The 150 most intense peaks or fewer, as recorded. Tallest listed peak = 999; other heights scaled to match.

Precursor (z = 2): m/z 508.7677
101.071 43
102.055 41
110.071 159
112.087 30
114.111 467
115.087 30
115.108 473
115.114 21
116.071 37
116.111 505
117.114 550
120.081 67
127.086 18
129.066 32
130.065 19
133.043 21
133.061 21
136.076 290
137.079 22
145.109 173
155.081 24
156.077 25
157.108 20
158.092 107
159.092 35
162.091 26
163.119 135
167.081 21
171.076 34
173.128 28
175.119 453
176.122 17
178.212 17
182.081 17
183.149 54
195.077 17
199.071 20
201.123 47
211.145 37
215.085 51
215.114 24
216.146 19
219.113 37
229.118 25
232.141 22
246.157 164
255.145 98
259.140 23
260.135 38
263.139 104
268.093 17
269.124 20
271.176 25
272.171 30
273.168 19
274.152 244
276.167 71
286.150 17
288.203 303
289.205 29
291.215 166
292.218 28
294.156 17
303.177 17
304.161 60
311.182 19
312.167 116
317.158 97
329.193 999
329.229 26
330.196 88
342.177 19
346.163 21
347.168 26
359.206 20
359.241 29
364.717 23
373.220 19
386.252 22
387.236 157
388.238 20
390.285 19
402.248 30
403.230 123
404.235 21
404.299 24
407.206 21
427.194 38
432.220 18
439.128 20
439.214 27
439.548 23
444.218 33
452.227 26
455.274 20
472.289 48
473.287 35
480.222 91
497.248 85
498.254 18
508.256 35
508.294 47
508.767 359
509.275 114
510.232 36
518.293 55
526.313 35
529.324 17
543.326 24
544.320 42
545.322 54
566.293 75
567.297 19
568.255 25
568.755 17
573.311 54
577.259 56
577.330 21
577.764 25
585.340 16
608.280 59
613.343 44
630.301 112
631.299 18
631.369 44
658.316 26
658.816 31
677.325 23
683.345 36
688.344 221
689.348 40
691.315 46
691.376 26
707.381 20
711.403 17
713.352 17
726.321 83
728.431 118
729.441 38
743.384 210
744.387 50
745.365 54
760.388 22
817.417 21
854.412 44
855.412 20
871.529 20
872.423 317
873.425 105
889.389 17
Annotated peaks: 175.119 = y1 | 272.171 = y2 | 329.193 = y3 | 444.218 = y4 | 630.301 = y5 | 743.384 = y6 | 274.152 = b1 | 387.236 = b2 | 573.311 = b3 | 688.344 = b4 | 745.365 = b5 | 157.108 = y1-H2O | 158.092 = y1-NH3 | 255.145 = y2-NH3 | 311.182 = y3-H2O | 312.167 = y3-NH3 | 427.194 = y4-NH3 | 246.157 = a1 | 359.241 = a2 | 545.322 = a3 | 508.767 = precursor^2 | 127.086 = int GP-CO | 155.081 = int GP | 102.055 = imm E | 112.087 = imm R-NH3 | 159.092 = imm W | 145.109 = whole tag | 114.111 = reporter ion | 115.108 = reporter ion | 115.114 = reporter ion | 116.111 = reporter ion | 117.114 = reporter ion | 176.122 = y1+i | 330.196 = y3+i | 388.238 = b2+i | 631.299 = y5+i | 689.348 = b4+i | 744.387 = y6+i
Candidate: [iTRAQ4plex]-ELWDGPR
Confidence in the match: secure
PTMs: an iTRAQ 4-plex tag on the N-terminus | Monoisotopic mass: 1015.5209 Da | Measured neutral mass: 1015.521 Da | Order not shown by the fragments: none

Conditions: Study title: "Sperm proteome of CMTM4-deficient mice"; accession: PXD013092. Species sampled: Mus musculus. The sample: material: sperm; itraq mix: Cmtm4 knockout and wild type. Enzymatic digestion was performed using trypsin. Mass spectrometer: Q Exactive.